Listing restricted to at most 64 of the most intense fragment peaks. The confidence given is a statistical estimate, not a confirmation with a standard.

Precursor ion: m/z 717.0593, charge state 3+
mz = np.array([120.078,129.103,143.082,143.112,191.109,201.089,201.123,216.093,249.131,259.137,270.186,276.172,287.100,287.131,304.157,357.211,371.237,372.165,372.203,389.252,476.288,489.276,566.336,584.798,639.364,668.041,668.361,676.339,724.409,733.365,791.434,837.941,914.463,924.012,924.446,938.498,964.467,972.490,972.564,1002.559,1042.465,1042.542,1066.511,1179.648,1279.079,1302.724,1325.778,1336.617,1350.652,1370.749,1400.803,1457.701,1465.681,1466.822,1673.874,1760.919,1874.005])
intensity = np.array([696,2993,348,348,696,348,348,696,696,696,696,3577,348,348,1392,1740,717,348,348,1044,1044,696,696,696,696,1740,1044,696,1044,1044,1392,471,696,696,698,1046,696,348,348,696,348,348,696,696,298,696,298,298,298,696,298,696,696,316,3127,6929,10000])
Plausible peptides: {"FKLSPEGIVIYAERIEER": "90%"}
PTMs: none | Precursor error: -0.9 ppm | Explained intensity: 51% | Observed mass: 2148.156 Da
Ion assignments: AE internal (201.09); LS internal (201.12); b2 (276.17); y2-NH3 (287.13); y2 (304.16); b3-H2O (371.24); b3 (389.25); b4 (476.29); y17^3+ (668.04); b13^2+ (724.41); y14 (1673.87); y15 (1760.92); y16 (1874.01)

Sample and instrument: Enzyme used for proteolysis: trypsin. The experiment used TripleTOF 6600+ as its mass spectrometer.